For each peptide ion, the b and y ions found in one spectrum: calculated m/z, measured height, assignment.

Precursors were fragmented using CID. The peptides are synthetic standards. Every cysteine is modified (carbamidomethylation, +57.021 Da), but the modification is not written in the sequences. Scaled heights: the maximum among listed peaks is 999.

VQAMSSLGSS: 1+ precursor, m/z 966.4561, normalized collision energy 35
299.17	21	b3
363.19	14	y4
430.21	48	b4
450.22	65	y5
517.24	77	b5
537.25	275	y6
604.28	148	b6
668.29	221	y7
717.36	999	b7
739.33	579	y8
774.38	513	b8
861.41	932	b9
867.39	29	y9

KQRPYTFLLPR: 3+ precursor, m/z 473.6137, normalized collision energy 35
129.08	1	b2^2
136.59	1	y2^2
175.12	35	y1
193.13	9	y3^2
207.13	2	b3^2
249.67	28	y4^2
257.16	5	b2
272.17	146	y2
323.21	58	y5^2
337.19	8	b5^2
373.73	38	y6^2
385.26	332	y3
387.72	54	b6^2
413.26	24	b3
455.26	24	y7^2
461.25	62	b7^2
498.34	380	y4
503.79	66	y8^2
510.31	29	b4
517.79	76	b8^2
574.33	89	b9^2
581.84	133	y9^2
645.87	999	y10^2
673.38	17	b5
746.46	46	y6
774.43	8	b6
909.52	3	y7
921.49	11	b7
1006.57	17	y8
1034.58	4	b8
1147.66	1	b9

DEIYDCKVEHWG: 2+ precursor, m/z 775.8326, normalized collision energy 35
245.08	440	b2
262.12	148	y2
358.16	265	b3
399.18	236	y3
458.21	110	y7^2
462.69	2	b7^2
512.23	17	b8^2
515.72	53	y8^2
521.22	85	b4
528.22	147	y4
576.75	11	b9^2
597.26	551	y9^2
627.29	254	y5
636.25	237	b5
645.28	999	b10^2
653.80	793	y10^2
718.32	478	y11^2
738.32	907	b11^2
755.38	210	y6
796.28	76	b6
915.41	629	y7
924.38	51	b7
1023.45	235	b8
1030.44	583	y8
1152.49	465	b9
1193.50	593	y9
1289.55	521	b10
1306.59	50	y10

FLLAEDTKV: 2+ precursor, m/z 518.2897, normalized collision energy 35
231.63	3	y4^2
246.18	21	y2
261.16	443	b2
296.15	1	y5^2
347.23	101	y3
374.24	144	b3
388.21	58	y7^2
445.28	96	b4
459.75	151	b8^2
462.26	60	y4
574.32	97	b5
591.30	169	y5
662.34	425	y6
689.35	90	b6
775.42	999	y7
790.40	94	b7
888.50	22	y8
918.49	151	b8

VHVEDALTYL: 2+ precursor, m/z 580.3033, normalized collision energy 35
237.13	123	b2
295.17	699	y2
326.16	7	b6^2
336.20	49	b3
396.21	317	y3
433.22	171	b8^2
465.25	181	b4
509.30	126	y4
514.76	999	b9^2
580.27	16	b5
580.33	16	y5
651.31	114	b6
695.36	39	y6
764.39	558	b7
865.44	999	b8
923.47	10	y8
1028.50	303	b9
1060.53	13	y9

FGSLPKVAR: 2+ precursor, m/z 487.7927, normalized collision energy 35
175.12	27	y1
205.10	57	b2
237.16	7	y4^2
246.16	35	y2
285.69	107	y5^2
292.13	222	b3
342.23	71	y6^2
345.22	41	y3
365.22	1	b7^2
385.75	166	y7^2
400.74	3	b8^2
405.21	61	b4
414.26	239	y8^2
473.32	38	y4
502.27	4	b5
570.37	999	y5
630.36	5	b6
683.46	54	y6
729.43	16	b7
770.49	64	y7
800.47	30	b8
827.51	40	y8

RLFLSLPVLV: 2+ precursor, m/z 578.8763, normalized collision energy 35
231.17	69	y2
270.19	3	b2
330.24	1	y3
365.73	1	b6^2
414.26	35	b7^2
417.26	6	b3
427.29	259	y4
463.79	166	b8^2
520.34	999	b9^2
530.34	29	b4
540.38	22	y5
617.38	24	b5
627.41	16	y6
730.46	327	b6
740.49	4	y7
827.51	2	b7
887.56	3	y8
926.58	275	b8
1039.67	38	b9

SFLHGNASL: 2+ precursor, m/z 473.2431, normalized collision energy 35
219.13	495	y2
235.11	120	b2
243.13	17	b4^2
271.64	1	b5^2
290.17	70	y3
328.66	6	b6^2
348.19	28	b3
364.18	53	b7^2
404.21	10	y4
407.70	595	b8^2
429.73	21	y8^2
461.24	78	y5
485.25	94	b4
542.27	14	b5
598.29	78	y6
656.32	195	b6
711.38	309	y7
727.35	865	b7
814.38	999	b8
858.45	4	y8

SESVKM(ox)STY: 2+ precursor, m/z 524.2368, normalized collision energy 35
182.08	331	y1
217.08	407	b2
266.14	1	b5^2
283.13	104	y2
304.11	81	b3
339.66	10	b6^2
370.16	30	y3
372.68	5	y6^2
383.18	11	b7^2
403.18	89	b4
416.20	312	y7^2
433.70	214	b8^2
517.20	39	y4
531.28	15	b5
645.29	450	y5
678.31	48	b6
744.36	132	y6
765.34	108	b7
831.39	999	y7
866.39	696	b8